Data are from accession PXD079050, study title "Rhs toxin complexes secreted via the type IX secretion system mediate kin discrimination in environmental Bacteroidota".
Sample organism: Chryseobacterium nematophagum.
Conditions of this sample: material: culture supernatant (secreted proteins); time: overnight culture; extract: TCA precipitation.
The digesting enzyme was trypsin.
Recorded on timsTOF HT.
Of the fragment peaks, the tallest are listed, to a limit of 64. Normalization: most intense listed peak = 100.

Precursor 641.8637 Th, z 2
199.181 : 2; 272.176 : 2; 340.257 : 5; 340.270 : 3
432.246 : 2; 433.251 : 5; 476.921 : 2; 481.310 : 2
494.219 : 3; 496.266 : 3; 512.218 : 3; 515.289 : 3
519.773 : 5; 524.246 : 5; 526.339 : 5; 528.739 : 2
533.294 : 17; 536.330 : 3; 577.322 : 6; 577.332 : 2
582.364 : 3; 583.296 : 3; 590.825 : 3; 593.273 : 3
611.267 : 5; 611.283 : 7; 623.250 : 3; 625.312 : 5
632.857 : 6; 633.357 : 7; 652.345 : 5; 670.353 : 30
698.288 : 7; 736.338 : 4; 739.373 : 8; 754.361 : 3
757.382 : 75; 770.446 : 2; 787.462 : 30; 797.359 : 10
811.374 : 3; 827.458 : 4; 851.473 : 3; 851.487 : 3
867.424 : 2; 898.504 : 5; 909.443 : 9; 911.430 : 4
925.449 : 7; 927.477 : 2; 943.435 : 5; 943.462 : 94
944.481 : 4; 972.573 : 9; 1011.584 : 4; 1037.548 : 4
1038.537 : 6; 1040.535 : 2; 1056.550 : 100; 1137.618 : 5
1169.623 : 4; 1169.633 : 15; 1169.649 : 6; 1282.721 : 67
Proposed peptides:
1) LLLWSHTEGVK | firm, 99%
Modified residues: none
Molecular formula: C60H95N15O16
Calculated mass: 1281.7081 Da
Mass error: +3.7 ppm
Explained intensity: 70%
Bond coverage: 8 of 10
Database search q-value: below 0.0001
Measured neutral mass: 1281.713 Da
Residues whose order the peaks leave open: E8-G9, V10-K11
Fragment ions:
mz,ion
432.246,y4
533.294,y5
670.353,y6
757.382,y7
943.462,y8
1056.550,y9
1169.633,y10
340.257,b3
526.339,b4
851.473,b7
1037.548,b9
515.289,y5-H2O
652.345,y6-H2O
739.373,y7-H2O
925.449,y8-H2O
1038.537,y9-H2O
519.773,y9-H2O(2+)
199.181,a2
632.857,parent-H2O(2+)
1282.721,parent
633.357,parent-H2O(2+) iso1